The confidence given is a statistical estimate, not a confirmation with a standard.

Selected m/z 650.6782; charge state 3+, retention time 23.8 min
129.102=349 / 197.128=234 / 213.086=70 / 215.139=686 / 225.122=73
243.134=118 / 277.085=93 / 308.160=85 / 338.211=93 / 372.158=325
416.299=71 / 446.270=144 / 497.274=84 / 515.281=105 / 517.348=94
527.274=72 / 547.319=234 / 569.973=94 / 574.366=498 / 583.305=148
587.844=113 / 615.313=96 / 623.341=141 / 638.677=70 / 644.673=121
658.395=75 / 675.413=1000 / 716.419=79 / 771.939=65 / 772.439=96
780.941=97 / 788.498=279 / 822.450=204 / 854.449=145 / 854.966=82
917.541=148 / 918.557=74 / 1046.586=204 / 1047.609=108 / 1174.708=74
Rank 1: ELM[Oxidation]EEKKEEITGTLRK
How sure: 99%
Mods: oxidation on M3
Elemental formula: C82H144N22O30S
Monoisotopic mass: 1949.0139 Da
Mass error: -0.6 ppm
Matched intensity: 73%
Taxon: Homo sapiens
Order not shown by the fragments: E1-L2, E5-K6, L14-K16
Peak assignments:
129.102=349 y1-H2O / 197.128=234 ? / 213.086=70 ? / 215.139=686 a2 / 225.122=73 b2-H2O
243.134=118 b2 / 277.085=93 int M[Oxidation]E / 308.160=85 ? / 338.211=93 y6 2+ / 372.158=325 b3-H2O
416.299=71 y3 / 446.270=144 ? / 497.274=84 ? / 515.281=105 y9-NH3 2+ / 517.348=94 y4
527.274=72 ? / 547.319=234 ? / 569.973=94 y14 3+ / 574.366=498 y5 / 583.305=148 ?
587.844=113 y10 2+ / 615.313=96 ? / 623.341=141 ? / 638.677=70 ? / 644.673=121 p-H2O 3+
658.395=75 y6-NH3 / 675.413=1000 y6 / 716.419=79 y12 2+ / 771.939=65 ? / 772.439=96 ?
780.941=97 y13 2+ / 788.498=279 y7 / 822.450=204 y14-CH4SO 2+ / 854.449=145 y14 2+ / 854.966=82 ?
917.541=148 y8 / 918.557=74 ? / 1046.586=204 y9 / 1047.609=108 ? / 1174.708=74 ?

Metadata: Biological source: Homo sapiens. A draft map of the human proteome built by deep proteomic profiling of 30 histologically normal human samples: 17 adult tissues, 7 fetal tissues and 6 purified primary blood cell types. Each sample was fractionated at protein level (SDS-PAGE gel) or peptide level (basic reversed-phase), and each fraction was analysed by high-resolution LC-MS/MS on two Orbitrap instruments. Sample details: clinical group: histologically normal; time: fetal; material: gut; extract: basic reversed-phase peptide fractionation; method: basic reversed-phase fractionation, LTQ Orbitrap Elite; fraction: 14. Digestion protease: trypsin. Precursor fragmentation: HCD.